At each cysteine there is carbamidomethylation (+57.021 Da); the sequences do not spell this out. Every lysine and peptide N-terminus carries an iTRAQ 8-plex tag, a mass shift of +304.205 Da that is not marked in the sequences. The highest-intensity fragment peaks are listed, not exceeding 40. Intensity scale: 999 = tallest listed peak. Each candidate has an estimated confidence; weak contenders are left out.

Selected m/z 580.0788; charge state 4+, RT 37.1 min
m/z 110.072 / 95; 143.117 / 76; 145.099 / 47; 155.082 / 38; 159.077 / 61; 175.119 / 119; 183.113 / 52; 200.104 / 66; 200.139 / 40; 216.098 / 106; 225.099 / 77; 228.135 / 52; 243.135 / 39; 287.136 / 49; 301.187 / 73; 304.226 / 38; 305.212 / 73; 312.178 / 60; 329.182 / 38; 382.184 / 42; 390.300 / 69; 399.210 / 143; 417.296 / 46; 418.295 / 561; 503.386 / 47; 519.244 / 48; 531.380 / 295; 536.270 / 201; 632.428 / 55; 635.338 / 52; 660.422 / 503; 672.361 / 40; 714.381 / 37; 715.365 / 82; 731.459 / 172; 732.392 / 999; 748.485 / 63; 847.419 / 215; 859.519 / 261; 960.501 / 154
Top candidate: LLEAQVATGGIIDPVHSHR, probability 0.75; or LLEAQIATGGVIDPVHSHR, probability 0.20
More than one sequence is compatible with the scan.
Measured neutral mass: 2316.286 Da
Peak annotations for the leading candidate: 732.39 (y6), 418.30 (b1), 660.42 (b3), 531.38 (b2), 859.52 (b5), 847.42 (y7), 536.27 (y4), 731.46 (b4), 960.50 (y8), 399.21 (y3), 175.12 (y1), 216.10 (int. TGG), 110.07 (imm. H), 715.37 (y6-NH3), 225.10 (int. HS), 305.21 (intact tag), 390.30 (a1), 200.10 (int. AQ), 159.08 (int. TG), 312.18 (y2), 632.43 (a3), 635.34 (y5), 228.14 (int. QV), 287.14 (int. ATGG), 519.24 (y4-NH3), 503.39 (a2), 382.18 (y3-NH3), 200.14 (int. QV-CO), 243.14 (int. LE), 329.18 (int. VATG), 714.38 (y6-H2O)

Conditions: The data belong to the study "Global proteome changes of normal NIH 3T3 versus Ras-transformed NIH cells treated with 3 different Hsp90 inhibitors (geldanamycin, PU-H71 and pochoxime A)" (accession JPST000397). Organism(s): Mus musculus. Recorded for this sample: material: cultured fibroblast cells; time: 24 h treatment; medium: DMEM with 10% fetal bovine serum; mixed in run: normal NIH-3T3 and Ras-transformed NIH-3T3 cells treated with vehicle (DMSO), geldanamycin, PU-H71 or pochoxime A. Proteolysis was carried out with trypsin. Data were collected on TripleTOF 5600.